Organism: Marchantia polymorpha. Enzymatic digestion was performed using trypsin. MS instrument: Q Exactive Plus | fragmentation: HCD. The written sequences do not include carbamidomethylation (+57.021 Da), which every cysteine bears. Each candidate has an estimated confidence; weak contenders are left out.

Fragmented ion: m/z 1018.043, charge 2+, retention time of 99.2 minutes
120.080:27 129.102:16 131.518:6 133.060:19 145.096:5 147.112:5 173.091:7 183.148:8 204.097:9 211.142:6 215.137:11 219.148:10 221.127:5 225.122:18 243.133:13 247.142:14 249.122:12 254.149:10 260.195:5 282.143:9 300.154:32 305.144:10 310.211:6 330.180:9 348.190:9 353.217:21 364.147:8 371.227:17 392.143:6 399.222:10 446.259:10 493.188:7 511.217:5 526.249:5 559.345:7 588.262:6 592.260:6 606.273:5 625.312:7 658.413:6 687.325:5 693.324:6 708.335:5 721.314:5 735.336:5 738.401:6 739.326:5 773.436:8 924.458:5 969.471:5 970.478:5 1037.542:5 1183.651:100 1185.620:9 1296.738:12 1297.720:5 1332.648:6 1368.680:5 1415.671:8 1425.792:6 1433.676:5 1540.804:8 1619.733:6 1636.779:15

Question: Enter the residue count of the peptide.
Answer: A total of 18 residues.

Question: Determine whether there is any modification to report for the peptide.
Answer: No modification to report.

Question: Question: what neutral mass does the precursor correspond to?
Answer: Evaluating 2 × (m/z − 1.00728) gives 2034.071 Da.

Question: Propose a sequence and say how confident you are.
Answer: VFTFDELPEALDVIGEIK (prob. 0.90)

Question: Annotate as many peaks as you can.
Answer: [(120.080, "imm(F)"), (129.102, "y1-H2O"), (147.112, "y1"), (183.148, "int(LP-CO)"), (211.142, "int(LP)"), (215.137, "int(EL-CO)"), (219.148, "a2"), (221.127, "int(FT-CO)"), (225.122, "int(EL-H2O)"), (243.133, "int(EL)"), (247.142, "b2"), (249.122, "int(FT)"), (260.195, "y2"), (300.154, "int(ALD)"), (330.180, "b3-H2O"), (348.190, "b3"), (364.147, "int(TFD)"), (371.227, "y3-H2O"), (392.143, "int(FDE)"), (399.222, "int(ALDV)"), (446.259, "y4"), (493.188, "int(TFDE)"), (511.217, "int(FTFD)"), (526.249, "int(PEALD)"), (559.345, "y5"), (625.312, "int(PEALDV)"), (658.413, "y6"), (721.314, "b6-H2O"), (739.326, "b6"), (773.436, "y7"), (1183.651, "y11"), (1296.738, "y12"), (1540.804, "y14")]